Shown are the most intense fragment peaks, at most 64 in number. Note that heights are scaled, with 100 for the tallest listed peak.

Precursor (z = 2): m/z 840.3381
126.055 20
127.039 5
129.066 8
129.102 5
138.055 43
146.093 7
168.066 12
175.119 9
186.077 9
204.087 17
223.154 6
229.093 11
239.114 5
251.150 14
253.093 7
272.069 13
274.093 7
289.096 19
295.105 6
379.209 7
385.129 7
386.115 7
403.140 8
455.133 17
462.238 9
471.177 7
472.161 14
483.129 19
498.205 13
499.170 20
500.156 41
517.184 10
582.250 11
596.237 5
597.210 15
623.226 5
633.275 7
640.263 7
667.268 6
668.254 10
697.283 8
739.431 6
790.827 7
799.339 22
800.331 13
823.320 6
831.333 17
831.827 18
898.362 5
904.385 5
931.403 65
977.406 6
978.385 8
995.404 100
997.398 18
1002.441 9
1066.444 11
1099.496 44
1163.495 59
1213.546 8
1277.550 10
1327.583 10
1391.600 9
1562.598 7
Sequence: QC(cam)NNPAPSNGGM(ox)TC(cam)R
Certainty: 99%
PTMs: carbamidomethylation on C2, oxidation on M12 and carbamidomethylation on C14 | Theoretical neutral mass: 1678.6610 Da | Precursor mass error: +0.4 ppm | Cleavages seen: 9 of 14 | Precursor neutral mass: 1678.662 Da | Residues the ladder does not order: Q1-C2, S8-N9, G11-C14
Peak labels:
126.055 20 ?
127.039 5 ?
129.066 8 ?
129.102 5 ?
138.055 43 ?
146.093 7 ?
168.066 12 ?
175.119 9 y1
186.077 9 ?
204.087 17 ?
223.154 6 ?
229.093 11 NN internal
239.114 5 ?
251.150 14 ?
253.093 7 ?
272.069 13 b2-NH3
274.093 7 ?
289.096 19 b2
295.105 6 ?
379.209 7 ?
385.129 7 b3-H2O
386.115 7 b3-NH3
403.140 8 b3
455.133 17 ?
462.238 9 ?
471.177 7 ?
472.161 14 ?
483.129 19 ?
498.205 13 y9^2+
499.170 20 b4-H2O
500.156 41 b4-NH3
517.184 10 b4
582.250 11 y11^2+
596.237 5 ?
597.210 15 b5-NH3
623.226 5 y5-NH3
633.275 7 y6-CH4SO
640.263 7 y5
667.268 6 b6-H2O
668.254 10 b6-NH3
697.283 8 y6
739.431 6 ?
790.827 7 ?
799.339 22 ?
800.331 13 ?
823.320 6 ?
831.333 17 p-H2O^2+
831.827 18 p-NH3^2+
898.362 5 y8
904.385 5 ?
931.403 65 y9-CH4SO
977.406 6 y9-H2O
978.385 8 y9-NH3
995.404 100 y9
997.398 18 ?
1002.441 9 y10-CH4SO
1066.444 11 y10
1099.496 44 y11-CH4SO
1163.495 59 y11
1213.546 8 y12-CH4SO
1277.550 10 y12
1327.583 10 y13-CH4SO
1391.600 9 y13
1562.598 7 ?

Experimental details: The specimen is from Dicentrarchus labrax. The protease here was trypsin. Instrument for these spectra: Orbitrap Exploris 480.